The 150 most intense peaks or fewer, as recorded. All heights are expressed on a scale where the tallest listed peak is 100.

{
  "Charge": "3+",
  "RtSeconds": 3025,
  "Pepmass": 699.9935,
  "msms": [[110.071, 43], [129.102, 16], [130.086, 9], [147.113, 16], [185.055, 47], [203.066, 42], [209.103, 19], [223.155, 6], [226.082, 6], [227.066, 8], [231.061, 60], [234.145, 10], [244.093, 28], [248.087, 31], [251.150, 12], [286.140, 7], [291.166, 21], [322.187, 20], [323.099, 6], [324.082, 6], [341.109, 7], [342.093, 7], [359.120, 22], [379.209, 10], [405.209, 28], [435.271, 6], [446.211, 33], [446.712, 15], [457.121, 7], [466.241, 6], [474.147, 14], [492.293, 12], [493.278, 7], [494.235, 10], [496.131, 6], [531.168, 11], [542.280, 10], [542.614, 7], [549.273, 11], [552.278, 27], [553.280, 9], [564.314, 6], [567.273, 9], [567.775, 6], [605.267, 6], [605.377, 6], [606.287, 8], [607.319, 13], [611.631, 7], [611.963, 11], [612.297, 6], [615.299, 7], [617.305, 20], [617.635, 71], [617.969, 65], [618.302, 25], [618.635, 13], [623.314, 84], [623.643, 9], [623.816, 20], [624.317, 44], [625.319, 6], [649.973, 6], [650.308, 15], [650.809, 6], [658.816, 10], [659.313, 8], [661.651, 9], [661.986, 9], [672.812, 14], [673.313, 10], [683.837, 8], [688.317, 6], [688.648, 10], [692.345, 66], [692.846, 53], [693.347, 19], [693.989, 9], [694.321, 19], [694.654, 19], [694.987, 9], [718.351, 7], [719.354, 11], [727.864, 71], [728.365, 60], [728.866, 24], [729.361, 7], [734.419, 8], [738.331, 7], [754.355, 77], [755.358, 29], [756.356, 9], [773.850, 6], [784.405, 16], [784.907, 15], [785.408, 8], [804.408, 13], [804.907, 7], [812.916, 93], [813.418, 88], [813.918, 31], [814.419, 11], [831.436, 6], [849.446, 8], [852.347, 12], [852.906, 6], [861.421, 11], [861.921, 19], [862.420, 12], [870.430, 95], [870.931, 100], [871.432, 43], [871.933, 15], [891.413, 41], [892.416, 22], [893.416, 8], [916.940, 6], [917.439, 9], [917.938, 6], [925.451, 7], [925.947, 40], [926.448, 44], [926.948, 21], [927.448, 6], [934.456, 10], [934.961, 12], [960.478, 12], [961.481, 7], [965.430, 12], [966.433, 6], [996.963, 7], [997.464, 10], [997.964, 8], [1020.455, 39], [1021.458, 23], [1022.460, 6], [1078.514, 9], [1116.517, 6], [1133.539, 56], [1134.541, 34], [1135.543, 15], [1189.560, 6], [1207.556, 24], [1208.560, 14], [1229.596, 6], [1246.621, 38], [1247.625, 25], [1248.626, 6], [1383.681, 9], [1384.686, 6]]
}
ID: DDQDGLAHLLEHMAFNGSK 99%
Modified residues: none | Molecular formula: C89H136N26O31S | Mass error: +0.1 ppm | Matched intensity: 79% | Cleavages seen: 18 of 18 | Observed mass: 2096.959 Da | Residues the ladder does not order: none
Peak identities: y1 +K at 147.113, y2 +S at 234.145, y3 +G at 291.166, y4 +N at 405.209, y5 +F at 552.278, y6 +A at 623.314, y7 +M at 754.355, y8 +H at 891.413, y8²⁺ at 446.211, y9 +E at 1020.455, y10 +L at 1133.539, y10²⁺ at 567.273, y11 +L at 1246.621, y12 +H at 1383.681, y12²⁺ at 692.345, y13²⁺ +A at 727.864, y14²⁺ +L at 784.405, y15²⁺ +G at 812.916, y16²⁺ +D at 870.430, y17²⁺ +Q at 934.456, y18³⁺ +D at 661.651, b2 +DD at 231.061, b3 +Q at 359.120, b4 +D at 474.147, b5 +G at 531.168, b8 +LAH at 852.347, b9 +L at 965.430, b10 +L at 1078.514, b11 +E at 1207.556, b12²⁺ +H at 672.812, b13²⁺ +M at 738.331, b14²⁺ +A at 773.850, y1-H2O at 129.102, y1-NH3 at 130.086, y6-NH3 at 606.287, y10-NH3 at 1116.517, y11-NH3 at 1229.596, y11-NH3²⁺ at 615.299, y12-NH3²⁺ at 683.837, y13-NH3²⁺ at 719.354, y15-NH3²⁺ at 804.408, y16-H2O²⁺ at 861.421, y16-NH3²⁺ at 861.921, y17-H2O²⁺ at 925.451, y17-NH3²⁺ at 925.947, b3-H2O at 341.109, b3-NH3 at 342.093, b4-NH3 at 457.121, a2 at 203.066, precursor-H2O³⁺ at 693.989, precursor-NH3³⁺ at 694.321, int(AH) at 209.103, int(HL-CO) at 223.155, int(DQ) at 244.093, int(HL) at 251.150, int(DGL) at 286.140, int(LAH) at 322.187, int(GLAH) at 379.209, int(LAHL) at 435.271, int(HLLE) at 493.278, imm. H at 110.071, y8²⁺ isotope at 446.712, y5 isotope at 553.280, y10²⁺ isotope at 567.775, y6 isotope at 624.317, y6 2nd isotope at 625.319, y18³⁺ isotope at 661.986, b12²⁺ isotope at 673.313, y12²⁺ isotope at 692.846, y12²⁺ 2nd isotope at 693.347, precursor-NH3³⁺ isotope at 694.654, precursor-NH3³⁺ 2nd isotope at 694.987, y13²⁺ isotope at 728.365, y13²⁺ 2nd isotope at 728.866, y13²⁺ 3rd isotope at 729.361, y7 isotope at 755.358, y7 2nd isotope at 756.356, y14²⁺ isotope at 784.907, y14²⁺ 2nd isotope at 785.408, y15-NH3²⁺ isotope at 804.907, y15²⁺ isotope at 813.418, y15²⁺ 2nd isotope at 813.918, y15²⁺ 3rd isotope at 814.419, y16-NH3²⁺ isotope at 862.420, y16²⁺ isotope at 870.931, y16²⁺ 2nd isotope at 871.432, y16²⁺ 3rd isotope at 871.933, y8 isotope at 892.416, y8 2nd isotope at 893.416, y17-NH3²⁺ isotope at 926.448, y17-NH3²⁺ 2nd isotope at 926.948, y17-NH3²⁺ 3rd isotope at 927.448, y17²⁺ isotope at 934.961, b9 isotope at 966.433, y9 isotope at 1021.458, y9 2nd isotope at 1022.460, y10 isotope at 1134.541, y10 2nd isotope at 1135.543, b11 isotope at 1208.560, y11 isotope at 1247.625, y11 2nd isotope at 1248.626, y12 isotope at 1384.686

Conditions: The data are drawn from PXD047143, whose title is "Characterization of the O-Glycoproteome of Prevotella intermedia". This one is from Prevotella intermedia ATCC 25611 = DSM 20706. Conditions of this sample: strain: ATCC 25611. The digest was prepared with trypsin. Spectra were acquired on Orbitrap Fusion Lumos.